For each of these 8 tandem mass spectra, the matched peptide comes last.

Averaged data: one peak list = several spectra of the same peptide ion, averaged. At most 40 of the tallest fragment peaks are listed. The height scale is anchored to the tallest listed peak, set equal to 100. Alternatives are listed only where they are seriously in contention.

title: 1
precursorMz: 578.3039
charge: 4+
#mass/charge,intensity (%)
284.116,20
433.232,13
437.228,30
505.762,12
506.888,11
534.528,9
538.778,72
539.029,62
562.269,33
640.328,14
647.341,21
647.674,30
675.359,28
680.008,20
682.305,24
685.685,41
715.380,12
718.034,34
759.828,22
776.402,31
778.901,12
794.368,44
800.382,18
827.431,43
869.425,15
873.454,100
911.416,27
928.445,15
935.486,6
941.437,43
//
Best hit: ASPDASKPQIEANKPTLETNAK
Confidence: 90%
Lower-ranked matches: n/a
Matched intensity: 66%
Annotation:
| m/z | ion |
|---|---|
| 433.232 | y4 |
| 562.269 | y5 |
| 675.359 | y6 |
| 776.402 | y7 |
| 873.454 | y8 |
| 437.228 | y8++ |
| 778.901 | y14++ |
| 827.431 | y15++ |
| 647.341 | y18+++ |
| 685.685 | y19+++ |
| 718.034 | y20+++ |
| 538.778 | y20++++ |
| 284.116 | int PDA |
| 539.029 | y20++++ M+1 |
| 647.674 | y18+++ M+1 |

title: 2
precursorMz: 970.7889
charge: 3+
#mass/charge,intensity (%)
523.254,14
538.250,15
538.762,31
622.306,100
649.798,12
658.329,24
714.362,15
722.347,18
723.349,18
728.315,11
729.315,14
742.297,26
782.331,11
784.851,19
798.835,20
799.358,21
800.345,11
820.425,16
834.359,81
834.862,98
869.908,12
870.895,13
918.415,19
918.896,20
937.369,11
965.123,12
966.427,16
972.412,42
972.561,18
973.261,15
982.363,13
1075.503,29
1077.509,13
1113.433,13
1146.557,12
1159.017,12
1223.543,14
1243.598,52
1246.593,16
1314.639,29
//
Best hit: C(+57.02)NQPGHFANSC(+57.02)PLLAPAPQQQQQYR
Confidence: 90%
Lower-ranked matches: n/a
Matched intensity: 58%
Annotation:
| m/z | ion |
|---|---|
| 722.347 | y5 |
| 1075.503 | y8 |
| 538.250 | y8++ |
| 1146.557 | y9 |
| 1243.598 | y10 |
| 622.306 | y10++ |
| 1314.639 | y11 |
| 714.362 | y12++ |
| 1113.433 | b10 |
| 742.297 | b13++ |
| 798.835 | b14++ |
| 834.359 | b15++ |
| 918.415 | b17++ |
| 1159.017 | b21++ |
| 965.123 | p-NH3+++ |
| 834.862 | b15++ M+1 |

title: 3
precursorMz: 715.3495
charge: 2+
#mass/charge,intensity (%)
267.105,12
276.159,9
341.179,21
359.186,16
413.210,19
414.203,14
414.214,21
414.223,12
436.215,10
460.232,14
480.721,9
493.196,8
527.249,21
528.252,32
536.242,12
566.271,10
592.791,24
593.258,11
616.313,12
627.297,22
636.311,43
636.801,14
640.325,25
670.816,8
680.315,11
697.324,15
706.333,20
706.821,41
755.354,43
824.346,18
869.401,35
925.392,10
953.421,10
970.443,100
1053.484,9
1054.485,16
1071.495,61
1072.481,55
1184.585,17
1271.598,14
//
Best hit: ASSLTTNDLNHEK
Confidence: 99%
Lower-ranked matches: n/a
Matched intensity: 76%
Annotation:
| m/z | ion |
|---|---|
| 276.159 | y2 |
| 413.210 | y3 |
| 527.249 | y4 |
| 640.325 | y5 |
| 755.354 | y6 |
| 869.401 | y7 |
| 970.443 | y8 |
| 1071.495 | y9 |
| 536.242 | y9++ |
| 1184.585 | y10 |
| 592.791 | y10++ |
| 1271.598 | y11 |
| 636.311 | y11++ |
| 359.186 | b4 |
| 460.232 | b5 |
| 953.421 | y8-NH3 |
| 1053.484 | y9-H2O |
| 1054.485 | y9-NH3 |
| 627.297 | y11-H2O++ |
| 670.816 | y12-H2O++ |
| 341.179 | b4-H2O |
| 706.333 | p-H2O++ |
| 706.821 | p-NH3++ |
| 267.105 | int HE |
| 1072.481 | y9 M+1 |

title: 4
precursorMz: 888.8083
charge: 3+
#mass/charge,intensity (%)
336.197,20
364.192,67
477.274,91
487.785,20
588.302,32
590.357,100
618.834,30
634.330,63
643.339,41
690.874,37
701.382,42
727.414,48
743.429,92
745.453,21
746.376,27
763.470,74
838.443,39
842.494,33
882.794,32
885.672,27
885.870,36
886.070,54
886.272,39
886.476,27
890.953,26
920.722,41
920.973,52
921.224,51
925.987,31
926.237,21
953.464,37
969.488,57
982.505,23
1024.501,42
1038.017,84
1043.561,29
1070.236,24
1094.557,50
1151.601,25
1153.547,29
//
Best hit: (+42.01)-AHLLLHGTLDATILEADHLTNPTR
Confidence: 90%
Lower-ranked matches: n/a
Matched intensity: 55%
Annotation:
| m/z | ion |
|---|---|
| 588.302 | y5 |
| 701.382 | y6 |
| 838.443 | y7 |
| 953.464 | y8 |
| 1024.501 | y9 |
| 1153.547 | y10 |
| 969.488 | y18++ |
| 1038.017 | y19++ |
| 1094.557 | y20++ |
| 364.192 | b3 |
| 477.274 | b4 |
| 590.357 | b5 |
| 727.414 | b6 |
| 643.339 | b12++ |
| 982.505 | b18++ |
| 634.330 | b12-H2O++ |
| 690.874 | b13-H2O++ |
| 336.197 | a3 |
| 882.794 | p-H2O+++ |

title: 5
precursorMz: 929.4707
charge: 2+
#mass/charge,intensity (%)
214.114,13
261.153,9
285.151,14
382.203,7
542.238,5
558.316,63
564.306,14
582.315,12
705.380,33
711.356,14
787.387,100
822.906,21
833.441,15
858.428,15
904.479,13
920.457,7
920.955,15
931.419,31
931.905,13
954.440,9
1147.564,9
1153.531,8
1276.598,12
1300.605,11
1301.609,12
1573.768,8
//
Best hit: AAAAPSIEDQAQFPSLGGK
Confidence: 99%
Lower-ranked matches: n/a
Matched intensity: 91%
Annotation:
| m/z | ion |
|---|---|
| 261.153 | y3 |
| 558.316 | y6 |
| 705.380 | y7 |
| 833.441 | y8 |
| 904.479 | y9 |
| 1147.564 | y11 |
| 1276.598 | y12 |
| 1573.768 | y15 |
| 787.387 | y15++ |
| 822.906 | y16++ |
| 858.428 | y17++ |
| 214.114 | b3 |
| 285.151 | b4 |
| 382.203 | b5 |
| 582.315 | b7 |
| 711.356 | b8 |
| 954.440 | b10 |
| 1153.531 | b12 |
| 1300.605 | b13 |
| 564.306 | b7-H2O |
| 920.457 | p-H2O++ |
| 920.955 | p-NH3++ |
| 542.238 | int PSIED |
| 1301.609 | b13 M+1 |

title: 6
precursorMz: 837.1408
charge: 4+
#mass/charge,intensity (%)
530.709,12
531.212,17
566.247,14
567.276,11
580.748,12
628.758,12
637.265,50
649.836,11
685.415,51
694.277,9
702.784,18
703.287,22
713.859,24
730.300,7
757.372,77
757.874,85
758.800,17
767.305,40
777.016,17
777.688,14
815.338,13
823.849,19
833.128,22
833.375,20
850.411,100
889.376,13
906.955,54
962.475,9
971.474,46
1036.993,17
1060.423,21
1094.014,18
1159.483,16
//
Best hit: C(+57.02)FVHWGTGDVNMELWSEERPVSNETPLR
Confidence: 90%
Lower-ranked matches: n/a
Matched intensity: 77%
Annotation:
| m/z | ion |
|---|---|
| 713.859 | y12++ |
| 757.372 | y13++ |
| 850.411 | y14++ |
| 567.276 | y14+++ |
| 906.955 | y15++ |
| 971.474 | y16++ |
| 1036.993 | y17++ |
| 1094.014 | y18++ |
| 730.300 | b5 |
| 1060.423 | b9 |
| 530.709 | b9++ |
| 1159.483 | b10 |
| 637.265 | b11++ |
| 702.784 | b12++ |
| 767.305 | b13++ |
| 823.849 | b14++ |
| 962.475 | y16-H2O++ |
| 628.758 | b11-NH3++ |
| 694.277 | b12-NH3++ |
| 815.338 | b14-NH3++ |
| 703.287 | b12++ M+1 |
| 757.874 | y13++ M+1 |

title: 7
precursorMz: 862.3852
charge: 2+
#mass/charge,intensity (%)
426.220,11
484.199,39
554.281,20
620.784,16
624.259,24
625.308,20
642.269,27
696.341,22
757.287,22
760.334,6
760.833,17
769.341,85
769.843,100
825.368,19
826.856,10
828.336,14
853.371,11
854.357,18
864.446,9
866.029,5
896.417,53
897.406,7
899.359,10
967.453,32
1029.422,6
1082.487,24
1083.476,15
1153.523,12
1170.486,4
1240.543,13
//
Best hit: ADPAESADAAEAAAGNHR
Confidence: 99%
Lower-ranked matches: n/a
Matched intensity: 94%
Annotation:
| m/z | ion |
|---|---|
| 426.220 | y3 |
| 554.281 | y5 |
| 625.308 | y6 |
| 696.341 | y7 |
| 825.368 | y8 |
| 896.417 | y9 |
| 967.453 | y10 |
| 1082.487 | y11 |
| 1153.523 | y12 |
| 1240.543 | y13 |
| 620.784 | y13++ |
| 769.341 | y16++ |
| 826.856 | y17++ |
| 484.199 | b5 |
| 642.269 | b7 |
| 757.287 | b8 |
| 828.336 | b9 |
| 899.359 | b10 |
| 1170.486 | b13 |
| 760.334 | y16-H2O++ |
| 760.833 | y16-NH3++ |
| 624.259 | b7-H2O |
| 853.371 | p-H2O++ |
| 769.843 | y16++ M+1 |
| 897.406 | y9 M+1 |
| 1083.476 | y11 M+1 |

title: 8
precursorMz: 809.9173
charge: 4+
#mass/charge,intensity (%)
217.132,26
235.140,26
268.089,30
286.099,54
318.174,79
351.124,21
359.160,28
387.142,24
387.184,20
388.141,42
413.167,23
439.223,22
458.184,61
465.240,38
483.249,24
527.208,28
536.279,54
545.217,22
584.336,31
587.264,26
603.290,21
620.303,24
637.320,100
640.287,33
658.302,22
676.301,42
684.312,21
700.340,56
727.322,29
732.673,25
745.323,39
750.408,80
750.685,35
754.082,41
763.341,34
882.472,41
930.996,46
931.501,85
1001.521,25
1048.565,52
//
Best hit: DSTTASLSLANSDLPPPFFNLGQLITAFGNK
Confidence: 90%
Lower-ranked matches: n/a
Matched intensity: 68%
Annotation:
| m/z | ion |
|---|---|
| 318.174 | y3 |
| 465.240 | y4 |
| 536.279 | y5 |
| 637.320 | y6 |
| 750.408 | y7 |
| 1048.565 | y10 |
| 882.472 | y16++ |
| 930.996 | y17++ |
| 676.301 | b7 |
| 763.341 | b8 |
| 620.303 | y6-NH3 |
| 286.099 | b3-H2O |
| 387.142 | b4-H2O |
| 458.184 | b5-H2O |
| 545.217 | b6-H2O |
| 658.302 | b7-H2O |
| 745.323 | b8-H2O |
| 388.141 | int ANSD |
| 439.223 | int PPPF |
| 603.290 | int PPFFN |
| 700.340 | int PPPFFN |
| 931.501 | y17++ M+1 |

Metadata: The sample was taken from Zea mays. Fragmentation | CID.